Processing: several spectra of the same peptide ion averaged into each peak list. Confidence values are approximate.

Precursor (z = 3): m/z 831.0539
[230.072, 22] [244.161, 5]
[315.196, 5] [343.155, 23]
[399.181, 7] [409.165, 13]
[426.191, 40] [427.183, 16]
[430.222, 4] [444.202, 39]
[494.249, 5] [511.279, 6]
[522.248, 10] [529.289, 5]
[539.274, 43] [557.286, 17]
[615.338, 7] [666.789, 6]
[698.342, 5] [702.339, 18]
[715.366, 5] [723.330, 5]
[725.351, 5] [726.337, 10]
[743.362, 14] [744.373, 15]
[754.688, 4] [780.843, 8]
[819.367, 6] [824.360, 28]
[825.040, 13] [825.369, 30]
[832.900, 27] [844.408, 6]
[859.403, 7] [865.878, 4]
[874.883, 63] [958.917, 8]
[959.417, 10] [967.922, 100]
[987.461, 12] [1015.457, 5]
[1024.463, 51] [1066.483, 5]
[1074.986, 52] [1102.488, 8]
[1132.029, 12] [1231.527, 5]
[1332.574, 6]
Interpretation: DNLTLWTSDLTEDGADEGKDAPK (prob. 0.99)
PTMs: none
Residues whose order the peaks leave open: D1-N2, G14-A15, G18-K19, P22-K23
Ions assigned:
b2 230.07
y2 244.16
y3 315.20
b3 343.16
b4-H2O 426.19
y4 430.22
b4 444.20
a5 529.29
b5-H2O 539.27
b5 557.29
y6 615.34
y13++ 666.79
a6 715.37
y14++ 723.33
b6-H2O 725.35
b6-NH3 726.34
b6 743.36
y7 744.37
y21+++ 754.69
y15++ 780.84
y16++ 824.36
precursor-H2O+++ 825.04
precursor-NH3+++ 825.37
b7 844.41
y8 859.40
y17-H2O++ 865.88
y17++ 874.88
y18-H2O++ 958.92
y18-NH3++ 959.42
y18++ 967.92
y10 987.46
y19-H2O++ 1015.46
y19++ 1024.46
y20++ 1074.99
y11 1102.49
y12 1231.53
y13 1332.57

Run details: The specimen is from Zea mays. Fragmentation method: CID.